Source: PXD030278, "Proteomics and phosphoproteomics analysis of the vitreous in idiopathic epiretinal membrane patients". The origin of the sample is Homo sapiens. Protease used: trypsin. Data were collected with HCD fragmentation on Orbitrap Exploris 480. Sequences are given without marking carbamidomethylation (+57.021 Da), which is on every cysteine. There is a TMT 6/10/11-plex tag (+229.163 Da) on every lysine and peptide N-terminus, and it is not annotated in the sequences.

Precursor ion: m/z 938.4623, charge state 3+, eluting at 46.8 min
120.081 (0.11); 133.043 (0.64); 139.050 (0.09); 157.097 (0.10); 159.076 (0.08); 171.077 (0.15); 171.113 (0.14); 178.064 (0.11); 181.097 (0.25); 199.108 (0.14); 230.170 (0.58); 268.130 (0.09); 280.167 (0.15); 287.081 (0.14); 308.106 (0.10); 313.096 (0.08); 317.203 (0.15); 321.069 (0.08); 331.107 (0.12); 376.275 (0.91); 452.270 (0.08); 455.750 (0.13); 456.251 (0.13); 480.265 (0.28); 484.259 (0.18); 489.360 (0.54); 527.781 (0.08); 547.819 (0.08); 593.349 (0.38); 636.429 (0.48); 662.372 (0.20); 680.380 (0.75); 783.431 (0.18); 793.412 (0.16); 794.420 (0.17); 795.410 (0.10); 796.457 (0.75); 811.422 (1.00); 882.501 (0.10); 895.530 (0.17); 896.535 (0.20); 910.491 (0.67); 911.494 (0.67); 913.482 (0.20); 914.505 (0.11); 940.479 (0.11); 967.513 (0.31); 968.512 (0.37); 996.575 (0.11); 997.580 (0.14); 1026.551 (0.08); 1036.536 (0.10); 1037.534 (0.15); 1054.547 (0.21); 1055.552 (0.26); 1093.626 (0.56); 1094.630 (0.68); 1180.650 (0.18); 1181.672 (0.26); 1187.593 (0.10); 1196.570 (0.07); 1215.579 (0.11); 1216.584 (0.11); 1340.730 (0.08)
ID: SYLSMVGSCCTSASPTVCFLK
Estimated probability: 0.99
PTMs: only the fixed ones
Chemical formula: C115[13C]8H199N27[15N]2O37S4
Theoretical neutral mass: 2812.3674 Da
From protein: Vitamin D-binding protein (GC, P02774)
Stretches of unproven order: C9-A13
Fragment matches:
376.275,y1
489.360,y2
636.429,y3
796.457,y4
895.530,y5
996.575,y6
1093.626,y7
1180.650,y8
317.203,b1
480.265,b2
593.349,b3
680.380,b4
811.422,b5
910.491,b6
967.513,b7
1054.547,b8
662.372,b4-H2O
793.412,b5-H2O
1036.536,b8-H2O
1196.570,b9-H2O
452.270,a2
783.431,a5
882.501,a6
1026.551,a8
157.097,internal-VG
159.076,internal-SA
171.113,internal-PT-CO
181.097,internal-PT-H2O
199.108,internal-PT
308.106,internal-CF
321.069,internal-CC
120.081,immonium F
133.043,immonium C(cam)
230.170,whole tag
911.494,b6 iso1
968.512,b7 iso1
997.580,y6 iso1
1055.552,b8 iso1
1094.630,y7 iso1